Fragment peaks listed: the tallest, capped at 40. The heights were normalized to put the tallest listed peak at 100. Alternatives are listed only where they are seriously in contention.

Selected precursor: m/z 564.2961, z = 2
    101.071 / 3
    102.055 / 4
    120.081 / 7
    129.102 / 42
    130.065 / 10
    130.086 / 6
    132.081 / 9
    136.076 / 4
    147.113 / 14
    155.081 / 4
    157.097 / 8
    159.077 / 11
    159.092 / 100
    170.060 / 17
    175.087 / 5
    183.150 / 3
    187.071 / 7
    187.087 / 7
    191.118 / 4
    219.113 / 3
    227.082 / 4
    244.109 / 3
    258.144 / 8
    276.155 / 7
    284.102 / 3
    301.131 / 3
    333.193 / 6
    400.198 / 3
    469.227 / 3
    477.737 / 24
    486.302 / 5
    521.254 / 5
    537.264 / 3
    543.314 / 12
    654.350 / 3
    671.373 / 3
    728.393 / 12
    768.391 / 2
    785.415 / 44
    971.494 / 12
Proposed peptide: GVWGGQGPIEK
Probability: 0.99
PTMs: none
Molecular formula: C51H78N14O15
Precursor mass error: +0.5 ppm
Intensity explained: 74%
Bonds covered: 7 of 10
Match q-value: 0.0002
Precursor neutral mass: 1126.578 Da
Annotation: 101.071 imm(Q); 102.055 imm(E); 129.102 a(2); 130.086 y(1)-NH3; 147.113 y(1); 155.081 GP internal; 157.097 b(2); 159.092 imm(W); 244.109 WG internal; 258.144 y(2)-H2O; 276.155 y(2); 301.131 WGG internal; 400.198 b(4); 477.737 y(9)-NH3^2; 543.314 y(5); 654.350 y(6)-NH3; 671.373 y(6); 728.393 y(7); 768.391 y(8)-NH3; 785.415 y(8); 971.494 y(9)

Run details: Protein cleavage by trypsin. Fragmentation: HCD; instrument: Q Exactive HF.